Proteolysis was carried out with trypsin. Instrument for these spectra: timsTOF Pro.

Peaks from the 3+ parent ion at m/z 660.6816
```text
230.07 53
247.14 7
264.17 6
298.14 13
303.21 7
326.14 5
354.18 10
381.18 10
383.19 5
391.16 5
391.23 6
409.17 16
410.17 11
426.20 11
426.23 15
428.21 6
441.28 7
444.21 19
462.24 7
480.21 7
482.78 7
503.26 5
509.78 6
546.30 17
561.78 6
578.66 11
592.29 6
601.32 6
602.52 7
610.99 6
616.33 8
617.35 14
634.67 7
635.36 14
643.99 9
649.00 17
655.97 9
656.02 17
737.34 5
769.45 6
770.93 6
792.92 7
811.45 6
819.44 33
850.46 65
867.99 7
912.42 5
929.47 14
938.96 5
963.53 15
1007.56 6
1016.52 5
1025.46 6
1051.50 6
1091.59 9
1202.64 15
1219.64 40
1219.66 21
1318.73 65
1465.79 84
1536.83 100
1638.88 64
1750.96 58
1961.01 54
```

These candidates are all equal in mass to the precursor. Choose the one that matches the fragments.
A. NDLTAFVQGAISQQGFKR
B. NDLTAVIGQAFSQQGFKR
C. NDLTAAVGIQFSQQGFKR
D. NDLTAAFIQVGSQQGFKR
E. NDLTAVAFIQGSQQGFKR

Candidate A, NDLTAFVQGAISQQGFKR. Looking at matched b and y ions, we get 14 for A, 9 for B, 9 for C, 9 for D and 9 for E.

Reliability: fairly confident, 85%
Also possible: DNLTAFVQGAISQQGFKR (doubtful, 10%)
Matched peaks, assuming the first:
1536.83,y14+
1465.79,y13+
850.46,y7+
1318.73,y12+
1750.96,y16+
230.07,b2+
819.44,y15++
1219.66,y11+
444.21,b4+
546.30,y10++
1202.64,y11-NH3+
963.53,y8+
635.36,y5+
426.20,b4-H2O+
1091.59,y10+
247.14,internal FV
303.21,y2+
601.32,y11-H2O++
326.14,b3-NH3+